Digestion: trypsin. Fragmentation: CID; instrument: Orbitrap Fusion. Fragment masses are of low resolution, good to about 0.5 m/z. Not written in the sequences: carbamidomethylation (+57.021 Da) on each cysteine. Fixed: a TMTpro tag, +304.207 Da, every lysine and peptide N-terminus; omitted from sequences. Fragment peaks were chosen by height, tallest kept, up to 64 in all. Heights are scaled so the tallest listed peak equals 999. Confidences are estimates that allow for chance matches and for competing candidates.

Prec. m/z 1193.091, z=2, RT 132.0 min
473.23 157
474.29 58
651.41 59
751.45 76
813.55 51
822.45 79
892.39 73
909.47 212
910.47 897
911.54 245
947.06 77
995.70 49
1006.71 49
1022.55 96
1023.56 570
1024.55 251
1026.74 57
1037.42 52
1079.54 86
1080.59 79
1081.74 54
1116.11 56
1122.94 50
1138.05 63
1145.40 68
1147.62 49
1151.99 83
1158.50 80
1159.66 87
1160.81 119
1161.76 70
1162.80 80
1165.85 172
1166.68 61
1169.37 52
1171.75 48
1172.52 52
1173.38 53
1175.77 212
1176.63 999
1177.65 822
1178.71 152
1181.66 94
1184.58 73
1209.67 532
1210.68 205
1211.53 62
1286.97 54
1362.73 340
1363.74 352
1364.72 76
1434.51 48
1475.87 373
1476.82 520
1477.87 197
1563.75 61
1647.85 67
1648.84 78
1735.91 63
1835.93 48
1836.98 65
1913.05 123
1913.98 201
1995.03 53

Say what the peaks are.
y4 473.23
y6 +YD 751.45
y7 +A 822.45
y8 +S 909.47
y9 +L 1022.55
y10 +G 1079.54
y11 +P 1176.63
y12 +W 1362.73
y13 +I 1475.87
y15 +GD 1647.85
y17 +TS 1835.93
b4 651.41
b7 +SGD 910.47
b8 +I 1023.56
b9 +W 1209.67
b11 +PG 1363.74
b12 +L 1476.82
b13 +S 1563.75
b16 +AYD 1913.05
y11-NH3 1159.66
a8 995.70
a9 1181.66
y4 iso1 474.29
b7 iso1 911.54
b8 iso1 1024.55
y11 iso1 1177.65
b9 iso1 1210.68
b11 iso1 1364.72
b12 iso1 1477.87
y15 iso1 1648.84
y17 iso1 1836.98

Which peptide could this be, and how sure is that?
1) SSATSGDIWPGLSAYDNSPR (very high)

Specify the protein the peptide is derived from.
Bcl-2-associated transcription factor 1 (BCLAF1, Q9NYF8), residues 205 to 224.

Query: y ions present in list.
y4, y6, y7, y8, y9, y10, y11, y12, y13, y15 and y17.